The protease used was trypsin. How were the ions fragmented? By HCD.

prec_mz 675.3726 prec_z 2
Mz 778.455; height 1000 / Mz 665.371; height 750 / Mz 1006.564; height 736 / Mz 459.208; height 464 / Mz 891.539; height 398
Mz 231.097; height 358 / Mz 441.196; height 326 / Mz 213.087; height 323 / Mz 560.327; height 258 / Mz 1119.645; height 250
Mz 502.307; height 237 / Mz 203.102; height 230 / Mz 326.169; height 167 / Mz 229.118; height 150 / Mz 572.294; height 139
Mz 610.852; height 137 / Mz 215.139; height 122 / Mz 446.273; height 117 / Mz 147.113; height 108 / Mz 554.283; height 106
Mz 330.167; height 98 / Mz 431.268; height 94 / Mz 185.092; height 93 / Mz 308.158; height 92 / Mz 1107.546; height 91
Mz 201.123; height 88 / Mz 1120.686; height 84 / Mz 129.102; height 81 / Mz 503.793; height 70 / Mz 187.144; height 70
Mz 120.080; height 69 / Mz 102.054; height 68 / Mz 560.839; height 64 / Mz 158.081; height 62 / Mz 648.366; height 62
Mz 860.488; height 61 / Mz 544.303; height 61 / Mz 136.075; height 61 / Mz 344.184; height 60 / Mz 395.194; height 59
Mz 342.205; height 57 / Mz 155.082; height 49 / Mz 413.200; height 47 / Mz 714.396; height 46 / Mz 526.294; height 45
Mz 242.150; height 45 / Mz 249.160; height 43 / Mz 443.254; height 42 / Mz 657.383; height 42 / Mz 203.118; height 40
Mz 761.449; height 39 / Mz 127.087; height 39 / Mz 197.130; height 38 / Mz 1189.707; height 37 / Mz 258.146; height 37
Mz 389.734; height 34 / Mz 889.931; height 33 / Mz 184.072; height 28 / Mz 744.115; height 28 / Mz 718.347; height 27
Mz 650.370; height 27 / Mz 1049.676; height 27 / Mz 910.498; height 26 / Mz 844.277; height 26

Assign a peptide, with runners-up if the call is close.
  ETLDILYARQK: confident

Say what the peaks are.
a1 102.054
y1-H2O 129.102
immonium Y 136.075
y1 147.113
TL-CO internal 187.144
TL-H2O internal 197.130
LD-CO internal 201.123
a2 203.102
b2-H2O 213.087
TL internal 215.139
LD internal 229.118
b2 231.097
y2-NH3 258.146
b3-H2O 326.169
TLD internal 330.167
b3 344.184
y6++ 389.734
y3 431.268
b4-H2O 441.196
y7++ 446.273
b4 459.208
y4 502.307
y8++ 503.793
b5-H2O 554.283
y9++ 560.327
b5 572.294
y10++ 610.852
y5 665.371
y6 778.455
y7 891.539
y8 1006.564
y9 1119.645

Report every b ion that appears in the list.
b2, b3, b4 and b5.